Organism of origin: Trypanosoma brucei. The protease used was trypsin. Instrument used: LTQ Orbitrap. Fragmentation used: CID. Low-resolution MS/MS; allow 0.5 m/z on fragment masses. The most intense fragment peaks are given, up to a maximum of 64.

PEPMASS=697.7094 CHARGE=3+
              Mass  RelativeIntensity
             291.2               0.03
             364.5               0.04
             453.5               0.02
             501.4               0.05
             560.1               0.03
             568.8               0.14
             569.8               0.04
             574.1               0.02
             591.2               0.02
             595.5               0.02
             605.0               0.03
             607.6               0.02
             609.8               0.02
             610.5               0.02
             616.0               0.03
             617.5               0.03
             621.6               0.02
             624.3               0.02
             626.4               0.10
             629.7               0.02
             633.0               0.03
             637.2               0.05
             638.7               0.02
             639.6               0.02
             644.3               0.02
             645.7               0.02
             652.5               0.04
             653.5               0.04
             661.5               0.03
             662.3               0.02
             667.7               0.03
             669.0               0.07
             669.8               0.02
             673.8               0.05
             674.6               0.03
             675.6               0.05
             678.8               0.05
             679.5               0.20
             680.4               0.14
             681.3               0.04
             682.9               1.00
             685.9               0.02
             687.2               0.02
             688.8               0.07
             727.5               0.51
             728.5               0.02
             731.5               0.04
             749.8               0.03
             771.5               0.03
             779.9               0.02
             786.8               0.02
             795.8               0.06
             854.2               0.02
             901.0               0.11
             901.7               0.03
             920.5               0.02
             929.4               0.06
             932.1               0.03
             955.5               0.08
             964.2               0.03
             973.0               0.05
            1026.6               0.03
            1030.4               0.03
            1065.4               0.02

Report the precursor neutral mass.
2090.106 Da, where the mass equals 3 times (m/z − 1.00728).

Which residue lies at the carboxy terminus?
K = lysine.

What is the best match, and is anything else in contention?
EVPSHALAFLADLPEPIGSK
Est. probability: 99%

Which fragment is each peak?
y(3)+ = 291.2; y(5)+ = 501.4; b(11)++ = 568.8; b(12)++ = 626.4; y(13)++ = 679.5; b(13)++ = 682.9; y(7)+ = 727.5; y(7)+ isotope = 728.5; y(15)++ = 771.5; b(17)++ = 901.0; y(18)++ = 932.1; y(9)+ = 955.5; y(10)+ = 1026.6

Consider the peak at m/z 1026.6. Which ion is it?
m/z 1026.6 represents y(10)+, namely the last 10 residues (ADLPEPIGSK), charge 1+.

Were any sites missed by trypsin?
None were missed.